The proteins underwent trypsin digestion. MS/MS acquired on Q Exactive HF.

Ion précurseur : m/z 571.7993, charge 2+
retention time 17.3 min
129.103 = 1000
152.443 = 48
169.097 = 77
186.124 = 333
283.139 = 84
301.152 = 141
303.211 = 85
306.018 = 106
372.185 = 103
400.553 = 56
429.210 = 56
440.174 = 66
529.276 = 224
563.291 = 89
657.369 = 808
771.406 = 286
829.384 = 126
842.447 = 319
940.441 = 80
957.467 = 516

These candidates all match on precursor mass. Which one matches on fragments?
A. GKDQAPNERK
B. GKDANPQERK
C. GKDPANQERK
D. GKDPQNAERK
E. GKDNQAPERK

B = GKDANPQERK.

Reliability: 0.99
Annotation:
  129.103 y1-H2O
  169.097 b2-NH3
  186.124 b2
  283.139 b3-H2O
  301.152 b3
  303.211 y2
  372.185 b4
  429.210 int(KDAN)
  563.291 parent-NH3²⁺
  657.369 y5
  771.406 y6
  842.447 y7
  940.441 y8-NH3
  957.467 y8